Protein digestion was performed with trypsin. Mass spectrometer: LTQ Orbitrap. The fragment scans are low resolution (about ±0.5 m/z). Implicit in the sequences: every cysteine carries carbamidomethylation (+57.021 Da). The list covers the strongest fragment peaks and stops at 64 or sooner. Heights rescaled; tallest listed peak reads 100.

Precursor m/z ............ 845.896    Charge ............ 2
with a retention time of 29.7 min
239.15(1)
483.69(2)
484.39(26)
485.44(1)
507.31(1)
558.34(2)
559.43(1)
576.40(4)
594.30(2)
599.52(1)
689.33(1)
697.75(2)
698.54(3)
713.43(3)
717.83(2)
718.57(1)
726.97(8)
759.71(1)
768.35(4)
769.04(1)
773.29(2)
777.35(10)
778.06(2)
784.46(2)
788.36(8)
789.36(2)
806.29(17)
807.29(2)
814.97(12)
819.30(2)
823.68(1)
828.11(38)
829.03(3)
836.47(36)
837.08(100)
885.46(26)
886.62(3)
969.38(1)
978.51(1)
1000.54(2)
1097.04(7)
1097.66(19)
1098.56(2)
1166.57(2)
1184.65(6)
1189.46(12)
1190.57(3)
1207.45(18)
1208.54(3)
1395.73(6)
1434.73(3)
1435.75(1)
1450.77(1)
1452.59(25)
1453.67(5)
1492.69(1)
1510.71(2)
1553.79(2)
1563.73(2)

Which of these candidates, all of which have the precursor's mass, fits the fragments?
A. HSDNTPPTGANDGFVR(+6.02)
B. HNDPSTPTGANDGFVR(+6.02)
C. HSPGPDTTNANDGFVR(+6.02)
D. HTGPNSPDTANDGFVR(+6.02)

Answer: D
Matched b and y ions: 9 for A, 9 for B, 9 for C and 21 for D.

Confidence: 99%
Peak annotations: 837.08 [p-H2O++] | 484.39 [y(4)+] | 885.46 [y(8)+] | 1452.59 [y(14)+] | 1097.66 [y(10)+] | 1207.45 [b(12)+] | 806.29 [b(8)+] | 1189.46 [b(12)-H2O+] | 777.35 [y(15)++] | 726.97 [y(14)++] | 788.36 [b(8)-H2O+] | 1184.65 [y(11)+] | 1395.73 [y(13)+] | 1453.67 [y(14)+ iso1] | 576.40 [b(6)-H2O+] | 768.35 [y(15)-H2O++] | 1208.54 [b(12)+ iso1] | 713.43 [y(6)+] | 886.62 [y(8)+ iso1] | 698.54 [y(13)++] | 1434.73 [y(14)-H2O+] | 717.83 [y(14)-H2O++] | 807.29 [b(8)+ iso1] | 784.46 [y(7)+] | 1510.71 [b(15)+] | 1098.56 [y(10)+ iso1] | 978.51 [b(10)+] | 485.44 [y(4)+ iso1]